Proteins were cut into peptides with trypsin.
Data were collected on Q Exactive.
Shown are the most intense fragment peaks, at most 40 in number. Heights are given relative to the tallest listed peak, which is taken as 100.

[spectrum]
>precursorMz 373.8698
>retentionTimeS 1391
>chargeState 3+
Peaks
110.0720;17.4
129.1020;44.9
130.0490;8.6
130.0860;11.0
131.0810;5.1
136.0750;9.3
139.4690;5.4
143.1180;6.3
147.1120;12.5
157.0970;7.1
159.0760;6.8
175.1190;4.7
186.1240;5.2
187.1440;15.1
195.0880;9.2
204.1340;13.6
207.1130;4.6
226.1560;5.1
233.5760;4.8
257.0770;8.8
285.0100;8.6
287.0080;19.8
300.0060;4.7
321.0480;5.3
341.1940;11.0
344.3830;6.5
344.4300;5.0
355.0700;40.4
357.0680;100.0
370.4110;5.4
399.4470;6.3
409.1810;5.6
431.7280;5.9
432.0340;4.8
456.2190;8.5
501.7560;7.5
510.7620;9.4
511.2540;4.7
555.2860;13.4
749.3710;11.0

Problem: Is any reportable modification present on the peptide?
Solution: No, none.

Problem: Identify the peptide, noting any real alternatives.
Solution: VGTIGHVDHGK
ID confidence: high
Other possibilities: n/a

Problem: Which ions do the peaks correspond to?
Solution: 147.1120 = y1; 204.1340 = y2; 341.1940 = y3; 456.2190 = y4; 555.2860 = y5; 749.3710 = y7; 431.7280 = y8^2+; 510.7620 = y10^2+; 157.0970 = b2; 130.0860 = y1-17; 186.1240 = y2-18; 501.7560 = y10-18^2+; 129.1020 = a2; 409.1810 = internal GHVD; 110.0720 = imm. H

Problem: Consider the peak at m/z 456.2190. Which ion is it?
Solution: The m/z 456.2190 peak is y4, meaning the last 4 residues (DHGK), charge 1+.

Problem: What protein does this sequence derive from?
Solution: Elongation factor Tu (tufA, P0A6N3, Escherichia coli), residues 15 to 25; the same sequence is also encoded elsewhere (other genes: 1).